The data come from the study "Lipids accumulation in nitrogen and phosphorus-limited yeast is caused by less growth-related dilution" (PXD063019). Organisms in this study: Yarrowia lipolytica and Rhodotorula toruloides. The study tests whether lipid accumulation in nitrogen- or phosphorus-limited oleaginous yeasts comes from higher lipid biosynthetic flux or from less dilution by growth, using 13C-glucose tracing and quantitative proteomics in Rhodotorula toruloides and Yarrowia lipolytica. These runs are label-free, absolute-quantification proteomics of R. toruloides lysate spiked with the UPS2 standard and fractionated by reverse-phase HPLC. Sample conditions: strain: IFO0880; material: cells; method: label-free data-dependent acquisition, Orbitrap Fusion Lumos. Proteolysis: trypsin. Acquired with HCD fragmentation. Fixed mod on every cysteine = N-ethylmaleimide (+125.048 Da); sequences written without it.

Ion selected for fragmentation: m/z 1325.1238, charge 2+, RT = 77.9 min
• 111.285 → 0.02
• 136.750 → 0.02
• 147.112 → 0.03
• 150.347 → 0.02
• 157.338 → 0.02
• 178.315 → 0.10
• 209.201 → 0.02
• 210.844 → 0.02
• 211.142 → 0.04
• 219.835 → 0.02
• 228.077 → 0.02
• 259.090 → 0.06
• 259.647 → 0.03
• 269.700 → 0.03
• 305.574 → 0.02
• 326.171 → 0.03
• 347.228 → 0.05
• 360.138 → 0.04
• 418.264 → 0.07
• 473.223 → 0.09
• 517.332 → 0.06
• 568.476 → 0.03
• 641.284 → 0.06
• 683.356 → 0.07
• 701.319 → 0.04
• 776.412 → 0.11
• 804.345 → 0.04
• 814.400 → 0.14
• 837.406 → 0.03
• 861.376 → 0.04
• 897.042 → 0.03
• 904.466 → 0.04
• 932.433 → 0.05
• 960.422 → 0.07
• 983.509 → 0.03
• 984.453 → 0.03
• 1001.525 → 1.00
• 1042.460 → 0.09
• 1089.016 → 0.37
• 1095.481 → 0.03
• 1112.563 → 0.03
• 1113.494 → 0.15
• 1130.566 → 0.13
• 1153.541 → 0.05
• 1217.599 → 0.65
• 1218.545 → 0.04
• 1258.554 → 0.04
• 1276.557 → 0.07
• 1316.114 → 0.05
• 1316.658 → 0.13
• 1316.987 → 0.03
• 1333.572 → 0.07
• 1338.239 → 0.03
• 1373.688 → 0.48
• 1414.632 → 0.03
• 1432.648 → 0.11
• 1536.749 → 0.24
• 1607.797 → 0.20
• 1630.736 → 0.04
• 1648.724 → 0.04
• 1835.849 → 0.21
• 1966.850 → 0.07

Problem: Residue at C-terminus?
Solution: That is lysine (K).

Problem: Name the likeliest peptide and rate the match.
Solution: LTEEPLMCAYGVSEPGAGSDVASIK 99%

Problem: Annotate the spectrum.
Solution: 147.11 y1; 211.14 int. PL; 259.09 int. EE; 326.17 b3-H2O; 347.23 y3; 360.14 int. TEE; 418.26 y4; 473.22 b4; 517.33 y5; 683.36 b6; 776.41 y8; 804.35 int. PLMCAY; 814.40 b7; 904.47 y10; 983.51 y11-H2O; 1001.53 y11; 1042.46 b8; 1089.02 y21++; 1095.48 b9-H2O; 1112.56 y12-H2O; 1113.49 b9; 1130.57 y12; 1153.54 y22++; 1217.60 y13; 1258.55 b10-H2O; 1276.56 b10; 1316.11 precursor-H2O++; 1316.66 y14; 1333.57 b11; 1373.69 y15; 1414.63 b12-H2O; 1432.65 b12; 1536.75 y16; 1607.80 y17; 1648.72 b14; 1835.85 y18

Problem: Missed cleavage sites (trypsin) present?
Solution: Missed sites: 0.